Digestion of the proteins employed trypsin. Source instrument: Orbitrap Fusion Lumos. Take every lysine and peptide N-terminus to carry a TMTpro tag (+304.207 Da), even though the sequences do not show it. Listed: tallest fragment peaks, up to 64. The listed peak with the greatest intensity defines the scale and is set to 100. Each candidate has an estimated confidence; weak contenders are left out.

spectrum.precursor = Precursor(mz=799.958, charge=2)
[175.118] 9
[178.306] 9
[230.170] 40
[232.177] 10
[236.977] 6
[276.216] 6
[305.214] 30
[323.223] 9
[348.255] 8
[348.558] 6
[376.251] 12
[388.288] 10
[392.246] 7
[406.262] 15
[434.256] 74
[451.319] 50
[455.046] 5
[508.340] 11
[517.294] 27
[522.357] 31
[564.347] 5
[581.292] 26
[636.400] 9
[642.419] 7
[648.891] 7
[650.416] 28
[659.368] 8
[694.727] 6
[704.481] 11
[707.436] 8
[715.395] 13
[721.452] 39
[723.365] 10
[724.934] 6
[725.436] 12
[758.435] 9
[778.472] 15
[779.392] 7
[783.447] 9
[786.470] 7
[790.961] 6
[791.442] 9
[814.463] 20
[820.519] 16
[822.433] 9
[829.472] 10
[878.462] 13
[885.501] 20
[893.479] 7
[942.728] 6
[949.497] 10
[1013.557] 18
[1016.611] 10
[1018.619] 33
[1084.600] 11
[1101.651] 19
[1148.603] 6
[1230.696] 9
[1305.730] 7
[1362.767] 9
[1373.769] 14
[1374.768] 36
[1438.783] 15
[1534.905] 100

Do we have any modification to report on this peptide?
Yes. Present: oxidation on M2.

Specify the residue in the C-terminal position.
Lysine, i.e. K.

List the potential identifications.
EM(ox)PTVAQAK (prob. 0.99)

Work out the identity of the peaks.
451.319 y1
522.357 y2
650.416 y3
721.452 y4
820.519 y5
1018.619 y7
434.256 b1
581.292 b2
779.392 b4
878.462 b5
949.497 b6
1148.603 b8
1101.651 y8-CH4SO
517.294 b2-CH4SO
715.395 b4-CH4SO
814.463 b5-CH4SO
885.501 b6-CH4SO
1013.557 b7-CH4SO
1084.600 b8-CH4SO
406.262 a1
791.442 p-NH3 2+
305.214 intact tag

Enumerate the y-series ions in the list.
y1, y2, y3, y4, y5 and y7.

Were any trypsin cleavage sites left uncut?
No site was missed.